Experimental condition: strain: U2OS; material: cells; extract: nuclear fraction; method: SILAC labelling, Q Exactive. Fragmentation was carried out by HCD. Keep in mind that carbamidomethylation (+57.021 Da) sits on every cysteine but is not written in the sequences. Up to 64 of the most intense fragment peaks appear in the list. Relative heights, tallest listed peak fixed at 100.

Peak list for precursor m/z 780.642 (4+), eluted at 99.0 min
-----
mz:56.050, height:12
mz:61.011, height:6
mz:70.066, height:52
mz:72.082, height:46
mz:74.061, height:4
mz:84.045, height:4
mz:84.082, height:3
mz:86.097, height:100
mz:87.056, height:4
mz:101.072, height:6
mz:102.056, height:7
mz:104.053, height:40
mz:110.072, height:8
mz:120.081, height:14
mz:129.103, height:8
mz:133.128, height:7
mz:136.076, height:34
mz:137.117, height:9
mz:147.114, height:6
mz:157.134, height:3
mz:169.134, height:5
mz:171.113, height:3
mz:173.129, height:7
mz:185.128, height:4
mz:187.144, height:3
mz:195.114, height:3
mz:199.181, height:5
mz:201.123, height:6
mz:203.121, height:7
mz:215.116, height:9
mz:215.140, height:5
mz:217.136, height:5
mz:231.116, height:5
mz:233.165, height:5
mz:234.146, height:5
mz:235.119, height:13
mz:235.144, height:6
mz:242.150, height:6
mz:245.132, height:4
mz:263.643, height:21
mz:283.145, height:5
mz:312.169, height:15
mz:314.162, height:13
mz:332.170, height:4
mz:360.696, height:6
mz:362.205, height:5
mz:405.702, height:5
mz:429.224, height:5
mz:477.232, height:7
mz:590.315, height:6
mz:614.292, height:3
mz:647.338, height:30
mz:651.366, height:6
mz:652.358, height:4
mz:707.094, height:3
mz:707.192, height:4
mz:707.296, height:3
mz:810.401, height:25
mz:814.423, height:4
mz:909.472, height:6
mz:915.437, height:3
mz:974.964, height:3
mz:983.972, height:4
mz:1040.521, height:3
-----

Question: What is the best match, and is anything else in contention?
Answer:
* HPPPPPPPPEYGPHADSPVLMVYGLDQSK (90%)

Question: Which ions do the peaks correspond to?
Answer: 70.066: Imm-P; 72.082: Imm-V; 74.061: y1²⁺; 84.045: Imm-E-H2O; 84.082: Imm-K-NH3; 86.097: Imm-L/I; 101.072: Imm-Q; 102.056: Imm-E; 104.053: Imm-M; 110.072: Imm-H; 129.103: y1-H2O; 136.076: Imm-Y; 147.114: y1; 171.113: internal-GL; 195.114: internal-PP; 203.121: internal-MV-CO; 215.116: b4²⁺; 217.136: internal-LM-CO; 231.116: internal-MV; 234.146: y2; 235.119: b2; 245.132: internal-LM; 263.643: b5²⁺; 312.169: b6²⁺; 314.162: b3-H2O; 332.170: b3; 360.696: b7²⁺; 362.205: y3; 405.702: y7²⁺; 429.224: b4; 477.232: y4; 590.315: y5; 647.338: y6; 810.401: y7; 909.472: y8; 974.964: b19-H2O²⁺; 983.972: b19²⁺; 1040.521: y9

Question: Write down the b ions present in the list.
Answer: b2, b3, b4, b5, b6, b7 and b19.

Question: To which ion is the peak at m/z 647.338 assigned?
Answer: The signal at m/z 647.338 corresponds to y6, namely the last 6 residues (GLDQSK), charge 1+.

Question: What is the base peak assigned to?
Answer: The ion Imm-L/I gives the peak at m/z 86.097; it corresponds to the immonium ion of leucine or isoleucine.

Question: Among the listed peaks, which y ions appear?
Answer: y1, y2, y3, y4, y5, y6, y7, y8 and y9.